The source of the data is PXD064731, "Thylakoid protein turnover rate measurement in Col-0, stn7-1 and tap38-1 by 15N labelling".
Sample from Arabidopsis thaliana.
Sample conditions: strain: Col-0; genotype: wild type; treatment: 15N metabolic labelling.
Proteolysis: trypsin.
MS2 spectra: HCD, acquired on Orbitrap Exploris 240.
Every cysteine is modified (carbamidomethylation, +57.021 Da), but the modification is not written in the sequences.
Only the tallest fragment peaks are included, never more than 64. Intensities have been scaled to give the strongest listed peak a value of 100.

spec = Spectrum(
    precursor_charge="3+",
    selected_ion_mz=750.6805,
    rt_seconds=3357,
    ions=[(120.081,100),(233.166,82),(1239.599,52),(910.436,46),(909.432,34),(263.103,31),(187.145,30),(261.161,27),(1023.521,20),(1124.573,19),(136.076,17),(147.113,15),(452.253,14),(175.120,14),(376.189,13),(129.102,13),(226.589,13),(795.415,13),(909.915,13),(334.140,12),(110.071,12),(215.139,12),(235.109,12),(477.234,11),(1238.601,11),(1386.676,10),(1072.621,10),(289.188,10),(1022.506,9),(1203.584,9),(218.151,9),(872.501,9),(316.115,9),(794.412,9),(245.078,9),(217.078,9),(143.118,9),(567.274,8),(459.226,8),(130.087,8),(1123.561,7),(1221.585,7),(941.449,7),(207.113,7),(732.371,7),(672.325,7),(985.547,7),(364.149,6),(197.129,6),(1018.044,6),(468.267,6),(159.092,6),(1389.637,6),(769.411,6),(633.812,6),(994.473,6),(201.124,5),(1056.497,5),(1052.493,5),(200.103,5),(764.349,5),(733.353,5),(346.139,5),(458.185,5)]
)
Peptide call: FDAVAGYHWFDGDGMIHGVR (90%)
Mods: none; Calculated mass: 2249.0113 Da; Precursor mass error: +3.7 ppm; Matched intensity: 26%; Measured neutral mass: 2249.020 Da
Annotation: {"y1 +R": 175.120, "y4 +HGV": 468.267, "y7 +GMI": 769.411, "y9 +GD": 941.449, "y10 +D": 1056.497, "y12 +WF": 1389.637, "y18++": 994.473, "b2 +FD": 263.103, "b3 +A": 334.140, "a2": 235.109, "H immonium": 110.071, "F immonium": 120.081, "Y immonium": 136.076, "W immonium": 159.092}
Another precursor seems to contribute: LFDTIDNLDYAAK (2+), giving y1 147.113, y2 218.151, b2 261.161, y3 289.188, b3 376.189, y4 452.253, b4 477.234, y5 567.274, y8 909.432, y10 1123.561